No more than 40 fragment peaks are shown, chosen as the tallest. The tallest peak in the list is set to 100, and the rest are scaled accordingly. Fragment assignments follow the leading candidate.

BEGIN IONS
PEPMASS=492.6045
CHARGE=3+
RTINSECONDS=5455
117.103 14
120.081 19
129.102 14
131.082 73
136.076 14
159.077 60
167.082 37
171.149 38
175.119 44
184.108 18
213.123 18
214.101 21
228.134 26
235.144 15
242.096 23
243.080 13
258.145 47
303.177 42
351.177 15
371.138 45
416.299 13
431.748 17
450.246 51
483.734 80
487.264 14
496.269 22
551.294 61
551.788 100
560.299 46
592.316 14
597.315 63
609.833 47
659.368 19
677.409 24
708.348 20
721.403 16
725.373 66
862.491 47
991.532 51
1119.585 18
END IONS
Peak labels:
120.081: imm F
131.082: a2
159.077: b2
175.119: y1
228.134: internal-VQ
258.145: b3
416.299: y3
431.748: y7 2+
487.264: y8-H2O 2+
496.269: y8 2+
551.294: y9-H2O 2+
551.788: y9-NH3 2+
560.299: y9 2+
609.833: y10 2+
659.368: y11 2+
677.409: y5
862.491: y7
991.532: y8
1119.585: y9
Interpretation: SAVVQEGQNFLKR
Estimated confidence: 99%
Calculated monoisotopic mass: 1474.7892 Da
Matched intensity: 54%
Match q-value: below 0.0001
Measured neutral mass: 1474.792 Da
Residues whose order the peaks leave open: S1-A2, G7-Q8, N9-F10, L11-K12

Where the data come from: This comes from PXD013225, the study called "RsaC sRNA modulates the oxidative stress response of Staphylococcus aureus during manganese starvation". The sample comes from Staphylococcus aureus. The study examines how the atypical small RNA RsaC of Staphylococcus aureus controls the oxidative stress response, manganese import and nutritional immunity. Label-free proteomics compared cytoplasmic proteins of tested strains grown for 6 h in BHI or in manganese-depleted (chelex-treated) BHI with or without added MnCl2. Sample conditions: material: cytoplasmic proteins; method: label-free nanoLC-MS/MS. The protease here was trypsin.